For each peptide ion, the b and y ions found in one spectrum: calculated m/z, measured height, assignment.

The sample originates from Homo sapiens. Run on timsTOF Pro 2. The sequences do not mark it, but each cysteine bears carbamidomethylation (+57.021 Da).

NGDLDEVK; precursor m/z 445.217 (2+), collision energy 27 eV
246.181 30 y2
287.099 27 b3
375.224 64 y3
490.251 92 y4
515.210 18 b5
603.335 100 y5
644.252 24 b6
718.362 41 y6
743.321 10 b7
775.383 78 y7

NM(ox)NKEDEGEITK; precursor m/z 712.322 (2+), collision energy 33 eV
248.160 66 y2
361.245 34 y3
633.266 100 b5
676.351 11 y6
748.293 45 b6
791.378 44 y7
920.421 94 y8
1162.559 57 y10
1176.484 42 b10

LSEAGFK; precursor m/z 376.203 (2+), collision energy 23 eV
294.181 17 y2
351.203 14 y3
422.240 10 y4
551.282 28 y5
638.314 100 y6

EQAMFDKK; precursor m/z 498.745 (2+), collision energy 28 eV
258.108 53 b2
275.208 41 y2
329.146 21 b3
390.235 23 y3
537.303 77 y4
607.254 14 b5
668.344 48 y5
722.281 33 b6
739.381 100 y6
850.376 20 b7
867.439 26 y7

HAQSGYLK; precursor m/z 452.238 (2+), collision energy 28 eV
209.103 22 b2
260.197 21 y2
337.162 43 b3
423.260 21 y3
424.194 22 b4
480.282 17 y4
481.215 64 b5
567.314 26 y5
644.279 100 b6
695.372 52 y6
757.363 31 b7
766.409 76 y7

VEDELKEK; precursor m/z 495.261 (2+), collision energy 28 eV
229.118 95 b2
276.155 57 y2
404.250 100 y3
473.188 29 b4
517.334 50 y4
586.272 52 b5
646.377 69 y5
714.367 27 b6
761.404 79 y6
843.409 62 b7
890.447 95 y7

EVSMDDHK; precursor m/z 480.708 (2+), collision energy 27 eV
229.118 12 b2
284.172 8 y2
514.226 14 y4
645.266 25 y5
732.298 100 y6
814.304 6 b7
831.367 10 y7

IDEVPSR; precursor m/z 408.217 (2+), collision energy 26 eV
229.118 35 b2
262.151 27 y2
358.161 18 b3
359.204 30 y3
458.272 30 y4
587.315 32 y5
702.342 100 y6

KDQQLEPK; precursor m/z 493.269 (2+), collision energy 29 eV
244.166 35 y2
372.188 26 b3
486.292 35 y4
500.246 14 b4
613.330 35 b5
614.351 16 y5
742.373 100 b6
742.409 42 y6
839.426 31 b7
857.436 48 y7

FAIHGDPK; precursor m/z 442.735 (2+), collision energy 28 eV
219.113 3 b2
244.166 29 y2
332.197 3 b3
416.214 7 y4
469.256 8 b4
526.277 6 b5
553.273 14 y5
641.304 100 b6
666.357 6 y6
737.394 10 y7
738.357 2 b7

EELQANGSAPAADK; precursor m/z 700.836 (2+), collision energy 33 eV
259.092 45 b2
262.140 45 y2
333.177 42 y3
372.177 36 b3
500.235 82 b4
501.267 100 y5
571.272 80 b5
572.304 11 y6
659.336 70 y7
716.357 40 y8
997.458 24 b10
1254.560 43 b13